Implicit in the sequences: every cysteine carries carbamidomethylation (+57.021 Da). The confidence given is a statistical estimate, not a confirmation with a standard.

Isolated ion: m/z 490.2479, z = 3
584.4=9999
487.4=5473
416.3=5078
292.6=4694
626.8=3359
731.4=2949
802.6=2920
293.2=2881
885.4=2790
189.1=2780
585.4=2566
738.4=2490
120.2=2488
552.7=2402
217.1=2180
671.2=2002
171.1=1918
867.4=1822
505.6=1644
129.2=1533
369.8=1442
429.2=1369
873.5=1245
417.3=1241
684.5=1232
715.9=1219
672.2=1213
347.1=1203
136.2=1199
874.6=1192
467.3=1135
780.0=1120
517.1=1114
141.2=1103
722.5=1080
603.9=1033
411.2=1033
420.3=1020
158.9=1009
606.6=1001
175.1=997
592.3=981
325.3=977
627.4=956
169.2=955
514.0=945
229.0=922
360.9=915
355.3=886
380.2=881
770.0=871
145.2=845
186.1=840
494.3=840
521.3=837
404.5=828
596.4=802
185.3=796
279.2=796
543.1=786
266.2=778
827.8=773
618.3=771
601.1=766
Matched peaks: 175.1 y1 +R | 416.3 y4 +GLA | 487.4 y5 +A | 584.4 y6 +P | 292.6 y6^2 | 731.4 y7 +F | 802.6 y8 +A | 873.5 y9 +A | 626.8 y13^2 | 684.5 y14^2 +D | 217.1 b2 +TD | 596.4 b6 | 738.4 b8 +AA | 369.8 b8^2 | 885.4 b9 +F | 325.3 b7-H2O^2 | 867.4 b9-H2O | 189.1 a2 | 120.2 immonium F | 417.3 y4 13C | 585.4 y6 13C
Ranking:
1. TDGQGHAAFPAGLAR (firm, 99%)
Modified residues: none | Chemical formula: C63H97N21O20 | Monoisotopic mass: 1467.7219 Da | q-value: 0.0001 | Source protein: Alpha-2-macroglobulin family protein (KEC54_08140, A0AAX3WL24) | Protein positions: 481-495 | Neutral mass: 1467.722 Da

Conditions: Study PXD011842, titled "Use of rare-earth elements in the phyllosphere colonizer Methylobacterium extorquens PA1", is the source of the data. The sample originates from Methylorubrum extorquens PA1. Protein cleavage by trypsin. Instrument and fragmentation method: Orbitrap Fusion, HCD. Fragment masses are of low resolution, good to about 0.5 m/z.